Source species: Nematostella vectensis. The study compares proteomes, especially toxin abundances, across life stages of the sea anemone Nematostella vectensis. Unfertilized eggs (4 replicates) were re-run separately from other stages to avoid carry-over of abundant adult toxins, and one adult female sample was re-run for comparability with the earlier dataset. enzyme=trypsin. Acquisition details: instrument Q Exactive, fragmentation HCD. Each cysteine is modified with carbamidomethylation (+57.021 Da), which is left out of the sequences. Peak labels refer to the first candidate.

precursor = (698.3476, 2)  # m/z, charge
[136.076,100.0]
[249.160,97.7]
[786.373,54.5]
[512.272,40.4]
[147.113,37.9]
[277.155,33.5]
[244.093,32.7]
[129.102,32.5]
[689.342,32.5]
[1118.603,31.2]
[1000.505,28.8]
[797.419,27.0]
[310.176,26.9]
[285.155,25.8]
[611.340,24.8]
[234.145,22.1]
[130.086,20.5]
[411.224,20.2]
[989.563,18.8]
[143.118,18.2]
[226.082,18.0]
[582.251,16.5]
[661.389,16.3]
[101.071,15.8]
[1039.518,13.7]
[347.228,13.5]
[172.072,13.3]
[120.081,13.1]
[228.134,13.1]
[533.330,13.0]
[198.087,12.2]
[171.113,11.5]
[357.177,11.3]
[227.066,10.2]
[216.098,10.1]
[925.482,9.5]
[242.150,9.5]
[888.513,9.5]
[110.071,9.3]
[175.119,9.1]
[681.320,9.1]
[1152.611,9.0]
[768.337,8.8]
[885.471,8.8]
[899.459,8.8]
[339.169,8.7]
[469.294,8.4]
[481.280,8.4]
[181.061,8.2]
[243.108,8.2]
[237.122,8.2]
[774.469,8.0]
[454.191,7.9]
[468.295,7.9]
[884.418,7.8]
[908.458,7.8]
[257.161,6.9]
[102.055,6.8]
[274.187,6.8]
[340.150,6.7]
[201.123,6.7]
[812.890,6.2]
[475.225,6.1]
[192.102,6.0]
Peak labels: 147.113 [y1 +K], 310.176 [y2 +Y], 411.224 [y3 +T], 512.272 [y4 +T], 611.340 [y5 +V], 797.419 [y6 +W], 925.482 [y7 +Q], 1039.518 [y8 +N], 1152.611 [y9 +L], 244.093 [b2 +QD], 357.177 [b3 +L], 884.418 [b7], 129.102 [y1-H2O], 130.086 [y1-NH3], 908.458 [y7-NH3], 226.082 [b2-H2O], 227.066 [b2-NH3], 339.169 [b3-H2O], 340.150 [b3-NH3], 454.191 [b4-NH3], 582.251 [b5-NH3], 768.337 [b6-NH3], 101.071 [a1], 216.098 [a2], 689.342 [prec-H2O 2+], 201.123 [int. VT], 228.134 [int. LN], 243.108 [int. NQ], 136.076 [imm Y]
First choice: QDLNQWVTTYK
Conf.: confident
Modifications: none
Calculated monoisotopic mass: 1394.6830 Da
Mass error: -1.7 ppm
Matched intensity: 50%
Neutral mass: 1394.681 Da